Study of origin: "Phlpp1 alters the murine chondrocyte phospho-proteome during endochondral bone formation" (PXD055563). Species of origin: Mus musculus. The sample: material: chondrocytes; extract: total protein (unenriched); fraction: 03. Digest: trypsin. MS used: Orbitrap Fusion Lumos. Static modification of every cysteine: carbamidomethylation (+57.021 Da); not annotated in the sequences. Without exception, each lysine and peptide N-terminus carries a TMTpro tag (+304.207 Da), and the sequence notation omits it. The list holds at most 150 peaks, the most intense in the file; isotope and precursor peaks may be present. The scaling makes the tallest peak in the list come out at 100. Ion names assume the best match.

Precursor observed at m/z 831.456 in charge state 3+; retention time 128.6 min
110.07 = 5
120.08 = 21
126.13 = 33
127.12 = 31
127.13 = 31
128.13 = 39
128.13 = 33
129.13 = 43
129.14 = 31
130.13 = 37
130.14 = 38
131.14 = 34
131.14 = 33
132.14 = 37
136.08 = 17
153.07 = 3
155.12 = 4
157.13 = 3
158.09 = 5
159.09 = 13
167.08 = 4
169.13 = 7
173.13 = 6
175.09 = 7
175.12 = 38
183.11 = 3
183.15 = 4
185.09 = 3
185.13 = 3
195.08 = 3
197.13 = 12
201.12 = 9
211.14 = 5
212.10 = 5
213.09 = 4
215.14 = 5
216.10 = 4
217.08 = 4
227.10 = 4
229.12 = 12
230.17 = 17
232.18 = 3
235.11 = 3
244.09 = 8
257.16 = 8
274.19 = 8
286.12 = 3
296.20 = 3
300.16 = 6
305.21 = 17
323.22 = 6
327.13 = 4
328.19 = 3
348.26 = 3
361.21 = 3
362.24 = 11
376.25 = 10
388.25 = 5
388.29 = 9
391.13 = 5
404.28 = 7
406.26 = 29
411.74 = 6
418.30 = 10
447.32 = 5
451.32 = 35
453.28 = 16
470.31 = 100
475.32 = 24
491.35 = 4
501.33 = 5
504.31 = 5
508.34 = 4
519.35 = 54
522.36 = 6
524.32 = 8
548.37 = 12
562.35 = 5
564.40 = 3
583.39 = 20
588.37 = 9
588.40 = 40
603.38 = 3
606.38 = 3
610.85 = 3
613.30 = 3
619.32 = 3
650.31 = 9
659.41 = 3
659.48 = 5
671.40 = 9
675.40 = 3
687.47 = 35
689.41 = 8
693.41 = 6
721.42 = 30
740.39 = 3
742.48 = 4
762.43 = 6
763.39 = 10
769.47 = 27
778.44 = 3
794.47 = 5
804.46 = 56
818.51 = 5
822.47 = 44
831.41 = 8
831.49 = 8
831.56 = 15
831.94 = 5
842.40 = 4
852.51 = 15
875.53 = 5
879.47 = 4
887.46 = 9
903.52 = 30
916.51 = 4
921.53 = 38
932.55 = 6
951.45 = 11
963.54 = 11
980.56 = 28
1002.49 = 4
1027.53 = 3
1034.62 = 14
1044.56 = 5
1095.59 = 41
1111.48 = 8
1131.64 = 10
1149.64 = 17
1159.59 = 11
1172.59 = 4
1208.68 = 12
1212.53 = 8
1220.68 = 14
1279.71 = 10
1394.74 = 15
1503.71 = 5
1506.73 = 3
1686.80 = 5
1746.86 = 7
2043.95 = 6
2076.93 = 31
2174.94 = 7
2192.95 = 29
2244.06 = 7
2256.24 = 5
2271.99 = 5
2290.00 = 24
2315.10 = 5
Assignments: 126.13 -> reporter; 127.12 -> reporter; 127.13 -> reporter; 128.13 -> reporter; 128.13 -> reporter; 129.13 -> reporter; 129.14 -> reporter; 130.13 -> reporter; 130.14 -> reporter; 131.14 -> reporter; 131.14 -> reporter; 132.14 -> reporter; 157.13 -> int AI-CO; 158.09 -> y1-NH3; 159.09 -> immonium W; 169.13 -> int PV-CO; 173.13 -> int TV-CO; 175.12 -> y1; 183.11 -> int TV-H2O; 183.15 -> int LP-CO; 185.13 -> int AI; 197.13 -> int PV; 201.12 -> int TV; 211.14 -> int LP; 216.10 -> int DQ-CO; 229.12 -> int LD; 244.09 -> int DQ; 257.16 -> y2-NH3; 274.19 -> y2; 296.20 -> int PVV; 300.16 -> int LDA; 305.21 -> intact tag; 328.19 -> int VLD; 391.13 -> int DQM(+15.99); 406.26 -> b1; 453.28 -> y4-NH3; 470.31 -> y4; 491.35 -> a2; 501.33 -> b2-H2O; 519.35 -> b2; 583.39 -> y5; 721.42 -> b3; 769.47 -> y6; 794.47 -> a4; 804.46 -> b4-H2O; 822.47 -> b4; 852.51 -> y7-CH4SO; 903.52 -> b5-H2O; 916.51 -> y7; 921.53 -> b5; 980.56 -> y8-CH4SO; 1027.53 -> y8-NH3; 1034.62 -> b6; 1044.56 -> y8; 1095.59 -> y9-CH4SO; 1131.64 -> b7-H2O; 1149.64 -> b7; 1159.59 -> y9; 1208.68 -> y10-CH4SO; 1220.68 -> b8; 1279.71 -> y11-CH4SO; 1394.74 -> y12-CH4SO
Putative peptide: TLW(+15.99)TVLDAIDQM(+15.99)WLPVVR (confidence 0.90)
Elemental formula: C109[13C]7H183N25[15N]2O31S
Calculated mass: 2491.3470 Da
Organism: Mus musculus
Precursor neutral mass: 2491.346 Da